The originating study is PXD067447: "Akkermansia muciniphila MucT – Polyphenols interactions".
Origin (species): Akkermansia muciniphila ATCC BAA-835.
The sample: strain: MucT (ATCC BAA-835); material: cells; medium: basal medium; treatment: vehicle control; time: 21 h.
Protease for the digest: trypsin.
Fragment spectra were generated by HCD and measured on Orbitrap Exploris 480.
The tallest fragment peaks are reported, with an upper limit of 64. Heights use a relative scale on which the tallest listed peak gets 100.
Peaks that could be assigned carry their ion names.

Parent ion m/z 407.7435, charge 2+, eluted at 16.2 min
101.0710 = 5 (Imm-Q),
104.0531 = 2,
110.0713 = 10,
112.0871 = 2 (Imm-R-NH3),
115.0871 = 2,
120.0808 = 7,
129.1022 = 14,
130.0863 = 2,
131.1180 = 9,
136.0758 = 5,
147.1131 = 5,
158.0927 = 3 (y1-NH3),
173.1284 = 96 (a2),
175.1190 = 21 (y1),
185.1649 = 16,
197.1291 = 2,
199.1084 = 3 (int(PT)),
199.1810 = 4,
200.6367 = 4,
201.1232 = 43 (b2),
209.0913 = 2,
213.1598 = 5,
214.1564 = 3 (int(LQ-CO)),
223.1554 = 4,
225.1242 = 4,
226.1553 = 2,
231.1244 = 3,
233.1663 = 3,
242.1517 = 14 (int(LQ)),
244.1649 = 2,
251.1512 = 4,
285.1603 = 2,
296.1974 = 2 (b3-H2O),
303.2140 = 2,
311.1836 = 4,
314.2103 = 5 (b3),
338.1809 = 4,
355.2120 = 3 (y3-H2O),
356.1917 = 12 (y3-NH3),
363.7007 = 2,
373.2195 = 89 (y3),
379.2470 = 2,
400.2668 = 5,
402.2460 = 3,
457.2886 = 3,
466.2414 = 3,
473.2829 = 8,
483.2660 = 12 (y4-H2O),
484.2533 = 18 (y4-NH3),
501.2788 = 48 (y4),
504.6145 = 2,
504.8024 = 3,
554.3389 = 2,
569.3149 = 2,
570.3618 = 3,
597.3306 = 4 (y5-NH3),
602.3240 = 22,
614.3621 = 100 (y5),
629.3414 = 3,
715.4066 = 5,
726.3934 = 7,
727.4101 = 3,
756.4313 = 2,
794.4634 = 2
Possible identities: {"SLLQPTR": 0.95}
Modified residues: none; Chemical formula: C35H63N11O11; Theoretical neutral mass: 813.4709 Da; Mass error: +2.0 ppm; Backbone bonds with an ion: 4 of 6; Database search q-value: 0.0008; Source protein: Phosphoribosylformylglycinamidine cyclo-ligase (Amuc_0457, B2UNI3); Precursor neutral mass: 813.472 Da